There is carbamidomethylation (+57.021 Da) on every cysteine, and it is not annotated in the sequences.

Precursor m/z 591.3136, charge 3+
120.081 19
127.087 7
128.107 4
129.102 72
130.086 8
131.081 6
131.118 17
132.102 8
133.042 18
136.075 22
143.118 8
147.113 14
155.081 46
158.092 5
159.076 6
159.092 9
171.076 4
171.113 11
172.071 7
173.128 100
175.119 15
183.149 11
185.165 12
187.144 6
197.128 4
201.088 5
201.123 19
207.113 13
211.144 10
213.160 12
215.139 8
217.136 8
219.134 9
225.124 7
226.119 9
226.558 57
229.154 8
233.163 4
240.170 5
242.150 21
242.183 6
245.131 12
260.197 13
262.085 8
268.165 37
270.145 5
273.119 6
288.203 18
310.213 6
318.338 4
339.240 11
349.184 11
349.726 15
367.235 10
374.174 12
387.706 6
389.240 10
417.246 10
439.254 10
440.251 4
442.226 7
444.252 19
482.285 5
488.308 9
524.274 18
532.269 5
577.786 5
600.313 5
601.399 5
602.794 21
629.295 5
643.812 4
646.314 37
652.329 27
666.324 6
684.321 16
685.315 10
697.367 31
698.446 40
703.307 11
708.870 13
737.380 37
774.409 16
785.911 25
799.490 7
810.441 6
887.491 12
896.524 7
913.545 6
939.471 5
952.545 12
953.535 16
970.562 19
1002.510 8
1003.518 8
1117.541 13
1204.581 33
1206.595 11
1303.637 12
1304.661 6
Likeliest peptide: IQAETCVGNTPLVELK, probability 0.99
Modified residues: only the fixed ones; Precursor mass error: +0.2 ppm; Matched intensity: 21%; Taxon: Fervidobacterium pennivorans; Residues whose order the peaks leave open: I1-Q2, A3-E4, T5-C6, G8-N9, P11-L12
What each peak is: 147.11 y1+; 260.20 y2+; 389.24 y3+; 488.31 y4+; 698.45 y6+; 349.73 y6++; 799.49 y7+; 970.56 y9+; 242.15 b2+; 442.23 b4+; 703.31 b6+; 129.10 y1-H2O+; 130.09 y1-NH3+; 952.55 y9-H2O+; 953.54 y9-NH3+; 225.12 b2-NH3+; 133.04 imm(C(cam))
Likely also present: SIPGLVSDDLKNDELR, 3+, precursor 590.98. Ions: 175.12 y1+; 201.12 b2+; 288.20 y2+; 417.25 y3+; 532.27 y4+; 646.31 y5+; 774.41 y6+; 887.49 y7+; 1117.54 y9+; 1204.58 y10+

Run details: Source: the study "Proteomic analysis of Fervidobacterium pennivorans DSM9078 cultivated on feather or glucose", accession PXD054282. Species of origin: Fervidobacterium pennivorans DSM 9078. The study asks which enzymes the thermophilic anaerobe Fervidobacterium pennivorans DSM 9078 uses to degrade chicken feather keratin. Cells were grown with feather or glucose as the sole carbon source, and both the cellular proteome and the exoproteome were analysed by label-free shotgun proteomics. Conditions of this sample: strain: DSM 9078; genome: CP003260. Proteolytic enzyme: trypsin. The spectra were recorded on Orbitrap Exploris 480.